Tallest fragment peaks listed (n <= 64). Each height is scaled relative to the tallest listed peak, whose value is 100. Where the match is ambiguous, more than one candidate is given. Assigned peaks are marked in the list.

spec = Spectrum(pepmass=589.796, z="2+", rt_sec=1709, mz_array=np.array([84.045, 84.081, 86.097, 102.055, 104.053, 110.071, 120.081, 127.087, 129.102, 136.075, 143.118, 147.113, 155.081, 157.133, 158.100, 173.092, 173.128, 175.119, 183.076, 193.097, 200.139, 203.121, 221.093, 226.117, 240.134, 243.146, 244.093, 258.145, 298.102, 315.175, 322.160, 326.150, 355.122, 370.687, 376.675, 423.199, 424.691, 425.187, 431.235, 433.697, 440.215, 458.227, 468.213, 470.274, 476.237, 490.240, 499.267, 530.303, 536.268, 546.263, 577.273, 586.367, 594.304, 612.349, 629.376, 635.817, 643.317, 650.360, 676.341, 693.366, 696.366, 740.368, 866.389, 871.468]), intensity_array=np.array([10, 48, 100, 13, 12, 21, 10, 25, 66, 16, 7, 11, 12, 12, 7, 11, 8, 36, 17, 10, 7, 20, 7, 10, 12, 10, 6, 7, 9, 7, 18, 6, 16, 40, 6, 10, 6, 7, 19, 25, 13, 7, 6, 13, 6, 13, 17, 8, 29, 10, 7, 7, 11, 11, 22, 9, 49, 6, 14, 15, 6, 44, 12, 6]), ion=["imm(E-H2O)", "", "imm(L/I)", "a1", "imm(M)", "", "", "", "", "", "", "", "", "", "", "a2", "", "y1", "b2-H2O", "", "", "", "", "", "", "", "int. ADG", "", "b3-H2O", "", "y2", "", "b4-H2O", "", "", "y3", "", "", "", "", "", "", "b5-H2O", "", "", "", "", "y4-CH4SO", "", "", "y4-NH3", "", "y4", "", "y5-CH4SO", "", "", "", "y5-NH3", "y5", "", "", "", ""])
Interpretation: EADGIVK[Carbamyl]TM[Oxidation]R (fairly confident, 90%)
PTMs: carbamylation on K7 and oxidation on M9
Formula: C47H83N15O18S
Bonds covered: 5 of 9
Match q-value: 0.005
From protein: Protein disulfide-isomerase (DPMN_114495, A0A9D4QRL5)
Residues: 112-121
Residues the ladder does not order: E1-I5

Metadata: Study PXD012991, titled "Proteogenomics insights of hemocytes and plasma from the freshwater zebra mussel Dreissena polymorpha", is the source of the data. Sample from Dreissena polymorpha. Digestion of the proteins employed trypsin. Spectra were acquired on Q Exactive.